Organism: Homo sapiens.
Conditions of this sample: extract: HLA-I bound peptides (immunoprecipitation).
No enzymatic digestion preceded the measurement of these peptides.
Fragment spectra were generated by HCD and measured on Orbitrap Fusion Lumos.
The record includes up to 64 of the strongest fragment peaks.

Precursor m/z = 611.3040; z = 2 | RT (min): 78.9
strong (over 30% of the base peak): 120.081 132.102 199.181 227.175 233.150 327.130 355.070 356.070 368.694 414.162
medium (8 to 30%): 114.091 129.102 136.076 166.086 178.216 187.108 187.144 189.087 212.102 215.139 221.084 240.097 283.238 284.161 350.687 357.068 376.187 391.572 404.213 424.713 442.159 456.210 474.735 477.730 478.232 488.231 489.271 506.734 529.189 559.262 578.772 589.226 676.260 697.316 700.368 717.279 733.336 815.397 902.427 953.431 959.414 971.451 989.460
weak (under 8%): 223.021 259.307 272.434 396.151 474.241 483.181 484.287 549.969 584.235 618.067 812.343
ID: ILFDPNDSSTL
Probability correct: 99%
Not ruled out: none in contention
PTMs: none
Chemical formula: C54H84N12O20
Theoretical neutral mass: 1220.5925 Da
Cleavages seen: 7 of 10
Protein: UDP-glucuronosyltransferase 2B10 (UGT2B10, P36537)
Species: Homo sapiens
Precursor neutral mass: 1220.593 Da
Residues the ladder does not order: F3-D4, P5-N6
Fragment ions: 114.091 = y1-H2O+ | 120.081 = imm(F) | 132.102 = y1+ | 199.181 = a2+ | 215.139 = y2-H2O+ | 227.175 = b2+ | 233.150 = y2+ | 327.130 = internal DPN | 376.187 = internal LFD | 414.162 = internal PNDS | 442.159 = internal DPND | 489.271 = b4+ | 700.368 = b6+ | 733.336 = y7+ | 815.397 = b7+ | 902.427 = b8+ | 971.451 = b9-H2O+ | 989.460 = b9+